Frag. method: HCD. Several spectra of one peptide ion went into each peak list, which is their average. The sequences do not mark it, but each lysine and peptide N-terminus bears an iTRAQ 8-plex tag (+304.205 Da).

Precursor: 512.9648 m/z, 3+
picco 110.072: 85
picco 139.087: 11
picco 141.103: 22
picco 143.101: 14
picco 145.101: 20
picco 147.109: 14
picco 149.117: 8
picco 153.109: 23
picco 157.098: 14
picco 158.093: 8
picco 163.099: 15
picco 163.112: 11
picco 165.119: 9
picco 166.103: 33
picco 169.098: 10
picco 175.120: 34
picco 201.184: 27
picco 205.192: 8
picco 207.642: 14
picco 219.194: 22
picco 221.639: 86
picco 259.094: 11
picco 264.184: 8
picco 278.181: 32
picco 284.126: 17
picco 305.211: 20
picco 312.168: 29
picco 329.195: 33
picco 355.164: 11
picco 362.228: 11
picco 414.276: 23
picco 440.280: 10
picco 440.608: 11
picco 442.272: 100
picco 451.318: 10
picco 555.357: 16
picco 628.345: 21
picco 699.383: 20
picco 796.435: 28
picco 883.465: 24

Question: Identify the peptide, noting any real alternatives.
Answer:
1. HLVSPADALPGR (95%)

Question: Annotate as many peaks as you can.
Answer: 110.072 immonium H, 141.103 int(PA-CO), 158.093 y1-NH3, 169.098 int(PA), 175.120 y1, 221.639 b1++, 278.181 b2++, 284.126 int(PAD), 305.211 cleaved tag, 312.168 y3-NH3, 329.195 y3, 355.164 int(PADA), 362.228 b4-H2O++, 414.276 a1, 442.272 b1, 555.357 b2, 628.345 y6, 699.383 y7, 796.435 y8, 883.465 y9